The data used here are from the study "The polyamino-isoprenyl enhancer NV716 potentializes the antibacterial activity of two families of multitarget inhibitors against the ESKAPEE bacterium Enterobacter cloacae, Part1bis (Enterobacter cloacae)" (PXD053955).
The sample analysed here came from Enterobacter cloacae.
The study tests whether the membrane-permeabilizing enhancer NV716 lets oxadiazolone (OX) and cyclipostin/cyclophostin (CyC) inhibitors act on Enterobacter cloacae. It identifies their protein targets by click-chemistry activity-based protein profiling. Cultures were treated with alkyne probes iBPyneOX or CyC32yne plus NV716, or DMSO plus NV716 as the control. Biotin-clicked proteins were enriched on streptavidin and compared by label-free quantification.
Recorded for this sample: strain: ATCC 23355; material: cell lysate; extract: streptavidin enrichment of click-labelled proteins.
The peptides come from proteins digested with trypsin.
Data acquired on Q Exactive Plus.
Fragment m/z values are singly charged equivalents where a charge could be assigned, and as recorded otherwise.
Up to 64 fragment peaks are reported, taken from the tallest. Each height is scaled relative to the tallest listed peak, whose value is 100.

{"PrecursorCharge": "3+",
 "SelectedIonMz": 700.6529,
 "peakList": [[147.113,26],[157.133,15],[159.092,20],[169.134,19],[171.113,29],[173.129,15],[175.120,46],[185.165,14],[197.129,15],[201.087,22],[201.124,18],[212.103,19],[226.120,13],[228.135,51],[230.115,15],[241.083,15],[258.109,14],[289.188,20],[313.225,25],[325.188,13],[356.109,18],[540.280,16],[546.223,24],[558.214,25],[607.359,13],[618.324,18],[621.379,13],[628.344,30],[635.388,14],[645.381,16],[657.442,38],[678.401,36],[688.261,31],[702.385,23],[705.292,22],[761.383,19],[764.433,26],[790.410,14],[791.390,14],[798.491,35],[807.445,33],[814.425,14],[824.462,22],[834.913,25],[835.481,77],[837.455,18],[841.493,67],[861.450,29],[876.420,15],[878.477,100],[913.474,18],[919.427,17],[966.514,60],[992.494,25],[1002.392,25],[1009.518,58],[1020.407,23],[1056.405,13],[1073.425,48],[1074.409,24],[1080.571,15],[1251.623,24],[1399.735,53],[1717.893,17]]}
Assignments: y1 147.113; y3 289.188; y5 607.359; y6 678.401; y7 807.445; y8 878.477; y9 1009.518; b2 258.109; b5 558.214; b6 705.292; b9 1020.407; y2-NH3 201.124; y7-NH3 790.410; y8-NH3 861.450; y9-NH3 992.494; b2-NH3 241.083; b3-NH3 356.109; b6-NH3 688.261; b9-H2O 1002.392; b10-H2O 1073.425; b10-NH3 1074.409; a2 230.115
Leading candidate: QEDANFSNNAMAEAFK(+43.01)AAK (prob. 0.90)
Chemical formula: C88H134N26O32S
Calculated monoisotopic mass: 2098.9378 Da
Error: -0.5 ppm
Share of listed intensity explained: 37%
Bonds covered: 11 of 18
Protein's organism: Enterobacter cloacae